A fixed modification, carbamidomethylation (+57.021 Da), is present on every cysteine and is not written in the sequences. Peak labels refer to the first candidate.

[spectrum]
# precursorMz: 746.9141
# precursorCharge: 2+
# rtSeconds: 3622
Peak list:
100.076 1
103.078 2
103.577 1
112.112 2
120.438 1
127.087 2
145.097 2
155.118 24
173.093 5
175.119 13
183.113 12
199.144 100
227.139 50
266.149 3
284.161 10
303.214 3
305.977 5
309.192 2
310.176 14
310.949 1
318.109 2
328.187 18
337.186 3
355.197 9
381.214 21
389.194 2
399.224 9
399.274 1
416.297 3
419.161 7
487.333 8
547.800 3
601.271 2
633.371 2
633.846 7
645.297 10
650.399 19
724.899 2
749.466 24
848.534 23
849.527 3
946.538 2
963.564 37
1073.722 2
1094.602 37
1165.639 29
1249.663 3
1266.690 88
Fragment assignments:
175.12: y1
303.21: y2
416.30: y3
487.33: y4
650.40: y5
749.47: y6
848.53: y7
963.56: y8
1094.60: y9
547.80: y9++
1165.64: y10
1266.69: y11
633.85: y11++
227.14: b2
328.19: b3
399.22: b4
645.30: b6
399.27: y3-NH3
633.37: y5-NH3
946.54: y8-NH3
1249.66: y11-NH3
310.18: b3-H2O
381.21: b4-H2O
100.08: a1
199.14: a2
145.10: int(TA-CO)
173.09: int(TA)
318.11: int(AMD)
419.16: int(TAMD)
Proposed peptides:
1) [+26.0157]-TVTAMDVVYALKR (0.70)
Observed mass: 1491.814 Da

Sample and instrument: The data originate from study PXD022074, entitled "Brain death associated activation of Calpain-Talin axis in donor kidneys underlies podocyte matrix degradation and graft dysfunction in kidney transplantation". The sample is from Homo sapiens. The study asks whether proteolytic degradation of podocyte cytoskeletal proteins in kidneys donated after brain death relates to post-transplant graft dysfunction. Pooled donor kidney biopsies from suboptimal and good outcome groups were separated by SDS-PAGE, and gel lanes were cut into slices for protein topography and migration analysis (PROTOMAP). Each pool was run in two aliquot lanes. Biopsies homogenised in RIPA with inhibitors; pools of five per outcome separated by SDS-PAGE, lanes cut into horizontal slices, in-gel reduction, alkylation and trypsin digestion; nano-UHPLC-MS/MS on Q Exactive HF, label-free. Sample conditions: run type: fraction series; material: kidney cortex biopsy, pooled; fraction: gel slice 23. The digesting enzyme was trypsin. Instrument for these spectra: Q Exactive HF.